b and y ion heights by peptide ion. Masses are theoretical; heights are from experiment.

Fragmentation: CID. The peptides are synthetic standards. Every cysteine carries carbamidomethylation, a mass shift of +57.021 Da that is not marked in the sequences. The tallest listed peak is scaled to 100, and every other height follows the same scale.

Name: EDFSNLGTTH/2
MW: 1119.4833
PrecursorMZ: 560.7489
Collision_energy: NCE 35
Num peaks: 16
245.077 5 b_2
257.124 6 y_2
358.172 18 y_3
392.145 2 b_3
415.194 100 y_4
438.714 12 y_8^2
479.177 2 b_4
496.228 1 y_9^2
528.278 36 y_5
593.220 2 b_5
642.321 18 y_6
706.304 8 b_6
729.353 20 y_7
763.326 2 b_7
876.421 11 y_8
965.421 1 b_9

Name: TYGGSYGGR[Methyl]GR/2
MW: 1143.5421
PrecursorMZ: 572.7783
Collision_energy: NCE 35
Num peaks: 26
175.119 5 y_1
232.140 12 y_2
258.654 5 y_5^2
265.118 36 b_2
322.140 15 b_3
340.185 15 y_6^2
379.161 4 b_4
383.701 15 y_7^2
402.257 5 y_3
412.212 25 y_8^2
440.723 100 y_9^2
457.212 3 b_9^2
459.279 9 y_4
466.193 6 b_5
485.723 18 b_10^2
516.300 23 y_5
522.255 62 y_10^2
629.257 3 b_6
679.363 14 y_6
686.278 2 b_7
766.395 6 y_7
823.417 6 y_8
880.438 35 y_9
913.416 8 b_9
970.438 10 b_10
1043.502 2 y_10

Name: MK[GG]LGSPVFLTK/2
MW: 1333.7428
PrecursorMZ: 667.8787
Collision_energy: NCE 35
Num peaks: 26
248.160 10 y_2
316.165 1 b_5^2
361.245 8 y_3
364.692 1 b_6^2
374.186 25 b_2
396.237 4 y_7^2
414.226 4 b_7^2
424.747 5 y_8^2
481.289 2 y_9^2
487.270 45 b_3
508.313 20 y_4
544.291 15 b_4
594.826 11 b_10^2
602.358 24 y_10^2
607.381 4 y_5
631.323 35 b_5
704.434 25 y_6
728.376 5 b_6
791.466 11 y_7
827.444 12 b_7
848.488 72 y_8
961.572 100 y_9
974.513 14 b_8
1087.597 14 b_9
1188.645 14 b_10
1203.710 2 y_10

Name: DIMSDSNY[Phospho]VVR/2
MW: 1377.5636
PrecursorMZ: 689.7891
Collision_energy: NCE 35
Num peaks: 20
229.118 10 b_2
274.187 4 y_2
360.159 11 b_3
373.256 7 y_3
447.191 6 b_4
510.213 3 y_8^2
562.218 5 b_5
575.734 100 y_9^2
616.285 6 y_4
632.276 3 y_10^2
649.250 4 b_6
730.328 6 y_5
763.293 1 b_7
817.360 21 y_6
932.387 19 y_7
1006.322 4 b_8
1019.419 46 y_8
1105.391 3 b_9
1150.460 10 y_9
1204.459 5 b_10

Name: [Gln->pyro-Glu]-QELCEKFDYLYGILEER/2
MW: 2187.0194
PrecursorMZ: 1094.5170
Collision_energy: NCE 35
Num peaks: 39
354.166 5 b_3
433.204 9 y_3
496.774 2 y_8^2
514.197 6 b_4
546.288 31 y_4
578.306 1 y_9^2
598.750 1 b_9^2
635.819 2 y_10^2
643.239 6 b_5
655.292 1 b_10^2
659.372 10 y_5
709.354 1 y_11^2
716.394 66 y_6
765.334 4 b_12^2
771.334 5 b_6
773.401 18 y_12^2
821.877 1 b_13^2
837.922 5 y_13^2
878.419 1 b_14^2
879.457 79 y_7
917.938 11 y_14^2
918.403 37 b_7
974.480 28 y_15^2
992.541 55 y_8
1007.461 3 b_16^2
1033.430 60 b_8
1039.001 11 y_16^2
1155.604 83 y_9
1196.493 11 b_9
1270.631 73 y_10
1309.577 11 b_10
1417.700 100 y_11
1472.640 6 b_11
1529.662 4 b_12
1545.795 18 y_12
1642.746 7 b_13
1674.837 7 y_13
1755.830 3 b_14
1884.872 3 b_15